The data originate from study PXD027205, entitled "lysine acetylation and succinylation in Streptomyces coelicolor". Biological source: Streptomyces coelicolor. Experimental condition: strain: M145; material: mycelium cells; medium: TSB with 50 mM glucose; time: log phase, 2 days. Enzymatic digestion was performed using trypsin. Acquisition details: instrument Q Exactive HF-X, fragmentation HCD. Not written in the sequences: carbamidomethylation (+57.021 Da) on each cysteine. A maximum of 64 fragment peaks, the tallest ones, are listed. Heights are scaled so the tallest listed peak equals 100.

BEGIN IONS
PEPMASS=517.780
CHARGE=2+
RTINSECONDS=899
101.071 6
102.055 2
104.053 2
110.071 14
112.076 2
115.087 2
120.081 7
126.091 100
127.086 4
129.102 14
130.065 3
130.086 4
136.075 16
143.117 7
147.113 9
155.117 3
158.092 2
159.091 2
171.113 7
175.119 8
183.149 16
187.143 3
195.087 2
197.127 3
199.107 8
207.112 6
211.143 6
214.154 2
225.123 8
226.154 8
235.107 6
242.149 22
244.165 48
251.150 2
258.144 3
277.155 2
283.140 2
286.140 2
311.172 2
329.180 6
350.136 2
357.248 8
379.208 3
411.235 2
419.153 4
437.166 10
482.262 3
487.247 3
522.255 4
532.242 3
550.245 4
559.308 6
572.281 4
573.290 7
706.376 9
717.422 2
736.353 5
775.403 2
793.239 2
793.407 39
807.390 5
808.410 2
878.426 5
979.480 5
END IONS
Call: AK[+42.0106]SFSDLPK, probability 0.99
Modified residues: acetylation on K2; Elemental formula: C47H75N11O15; Calculated monoisotopic mass: 1033.5444 Da; Share of listed intensity explained: 62%; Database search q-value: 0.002; Protein: Adenylosuccinate synthetase (purA, Q9X8P6); Location: 383-391; Species: Streptomyces coelicolor; Residues the ladder does not order: S5-D6
Identified fragments: 147.113: y1, 244.165: y2, 357.248: y3, 559.308: y5, 706.376: y6, 793.407: y7, 482.262: y8^2, 242.149: b2, 329.180: b3, 129.102: y1-H2O, 130.086: y1-NH3, 226.154: y2-H2O, 775.403: y7-H2O, 225.123: b2-NH3, 311.172: b3-H2O, 214.154: a2, 350.136: internal FSD, 437.166: internal SFSD, 120.081: F immonium, 126.091: K(ac)-NH3 immonium, 143.117: K(ac) immonium